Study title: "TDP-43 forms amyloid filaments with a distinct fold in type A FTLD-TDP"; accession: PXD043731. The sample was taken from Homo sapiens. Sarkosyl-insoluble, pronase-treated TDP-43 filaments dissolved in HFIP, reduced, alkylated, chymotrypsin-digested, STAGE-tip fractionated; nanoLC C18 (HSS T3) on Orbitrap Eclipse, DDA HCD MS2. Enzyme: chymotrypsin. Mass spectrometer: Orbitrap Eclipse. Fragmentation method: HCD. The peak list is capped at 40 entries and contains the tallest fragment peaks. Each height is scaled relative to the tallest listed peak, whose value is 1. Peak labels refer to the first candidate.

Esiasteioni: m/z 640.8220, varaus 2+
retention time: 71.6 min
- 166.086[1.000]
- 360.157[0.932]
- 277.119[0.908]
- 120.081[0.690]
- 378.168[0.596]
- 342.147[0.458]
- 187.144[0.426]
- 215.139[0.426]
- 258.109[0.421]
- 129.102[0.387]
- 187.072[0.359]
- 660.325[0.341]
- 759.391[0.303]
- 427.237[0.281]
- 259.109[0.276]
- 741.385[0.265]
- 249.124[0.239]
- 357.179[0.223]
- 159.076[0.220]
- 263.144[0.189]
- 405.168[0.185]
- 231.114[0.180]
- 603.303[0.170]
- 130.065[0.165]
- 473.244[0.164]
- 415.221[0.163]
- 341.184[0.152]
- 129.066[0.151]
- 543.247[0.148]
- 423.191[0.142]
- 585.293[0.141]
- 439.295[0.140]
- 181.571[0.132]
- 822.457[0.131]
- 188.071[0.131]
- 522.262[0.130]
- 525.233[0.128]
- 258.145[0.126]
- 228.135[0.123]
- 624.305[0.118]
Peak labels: y1 = 166.086 | y4 = 423.191 | y5 = 522.262 | b3 = 258.145 | b7 = 660.325 | b8 = 759.391 | y2-H2O = 277.119 | y6-H2O = 603.303 | b4-H2O = 341.184 | b6-H2O = 543.247 | b8-H2O = 741.385 | a2 = 129.102 | AG internal = 129.066 | GE-CO internal = 159.076 | GE internal = 187.072 | VAG internal = 228.135 | AGE internal = 258.109 | VAGE internal = 357.179 | F immonium = 120.081
Proposed sequence: GVTTSDVVVAGEF
Probability correct: 90%
Modifications: none
Elemental formula: C56H89N13O21
Calculated monoisotopic mass: 1279.6296 Da
Mass error: -0.1 ppm
Intensity explained: 53%
Backbone bonds with an ion: 5 of 12
Observed mass: 1279.629 Da
Order not fixed by the main ion series: G1-T3, T4-V7, A10-E12